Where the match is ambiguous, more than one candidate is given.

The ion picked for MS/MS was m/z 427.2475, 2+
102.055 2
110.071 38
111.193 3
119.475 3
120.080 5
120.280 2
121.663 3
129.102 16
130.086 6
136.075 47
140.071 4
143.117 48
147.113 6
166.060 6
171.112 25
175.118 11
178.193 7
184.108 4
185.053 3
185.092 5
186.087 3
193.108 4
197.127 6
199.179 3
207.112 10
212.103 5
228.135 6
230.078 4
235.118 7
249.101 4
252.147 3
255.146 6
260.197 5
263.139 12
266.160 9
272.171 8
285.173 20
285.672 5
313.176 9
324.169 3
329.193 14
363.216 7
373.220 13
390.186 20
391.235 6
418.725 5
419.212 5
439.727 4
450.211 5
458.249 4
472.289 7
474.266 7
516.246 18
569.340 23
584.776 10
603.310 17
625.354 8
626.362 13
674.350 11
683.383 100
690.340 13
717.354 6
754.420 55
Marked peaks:
143.12  a2
171.11  b2
175.12  y1
186.09  AGG internal
197.13  PV internal
212.10  GGP internal
228.14  b3
255.15  y2-NH3
272.17  y2
285.17  y5^2+
373.22  y3
472.29  y4
569.34  y5
626.36  y6
683.38  y7
754.42  y8
Plausible peptides: {"VAGGPVTPR": "very high, 99%"}
Modifications: none | Elemental formula: C37H64N12O11 | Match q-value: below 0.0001 | From protein: Retinal rod rhodopsin-sensitive cGMP 3',5'-cyclic phosphodiesterase subunit gamma (PDE6G, P18545) | Protein's organism: Homo sapiens | Precursor neutral mass: 852.480 Da | Stretches of unproven order: none

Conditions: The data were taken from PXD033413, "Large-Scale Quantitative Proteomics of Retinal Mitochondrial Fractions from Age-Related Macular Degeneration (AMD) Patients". Source species: Homo sapiens. Conditions of this sample: material: retinal pigment epithelium, organelle-enriched fraction; clinical group: early AMD (Minnesota Grading System stage 2). Peptides were generated by digestion with trypsin. Acquisition was done on Orbitrap Fusion Lumos.